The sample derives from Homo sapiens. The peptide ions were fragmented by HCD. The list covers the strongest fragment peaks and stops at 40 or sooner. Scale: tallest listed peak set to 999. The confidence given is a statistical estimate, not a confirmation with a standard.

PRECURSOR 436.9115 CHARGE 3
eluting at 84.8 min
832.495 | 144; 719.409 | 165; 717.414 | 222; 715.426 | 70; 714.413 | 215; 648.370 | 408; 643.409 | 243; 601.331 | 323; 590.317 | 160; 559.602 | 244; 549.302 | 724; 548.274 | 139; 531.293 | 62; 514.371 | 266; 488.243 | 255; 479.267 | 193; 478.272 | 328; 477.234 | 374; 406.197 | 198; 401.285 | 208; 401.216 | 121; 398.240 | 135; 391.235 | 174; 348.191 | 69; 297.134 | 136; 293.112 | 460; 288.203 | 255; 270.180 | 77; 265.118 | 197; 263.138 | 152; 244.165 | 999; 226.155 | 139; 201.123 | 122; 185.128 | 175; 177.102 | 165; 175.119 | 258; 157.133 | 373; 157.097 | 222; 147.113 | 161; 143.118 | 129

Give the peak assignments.
y1 147.113 | y2 244.165 | y3 391.235 | y5 549.302 | y6 648.370 | y7 719.409 | y8 832.495 | b2 185.128 | b3 348.191 | b4 477.234 | b5 590.317 | y2-H2O 226.155 | y5-H2O 531.293 | a2 157.133 | int. YE-CO 265.118 | int. YE 293.112 | int. IYE 406.197

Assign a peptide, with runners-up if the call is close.
AIYELAVASFPK
Chance of being right: 99%
Other candidates: none in contention

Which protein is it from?
Cytochrome c oxidase subunit 7A2, mitochondrial (COX7A2, P14406), residues 69 to 80.

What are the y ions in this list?
y1, y2, y3, y5, y6, y7 and y8.

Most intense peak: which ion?
What appears at m/z 244.165 is y2, namely the last 2 residues (PK), charge 1+.

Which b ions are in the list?
b2, b3, b4 and b5.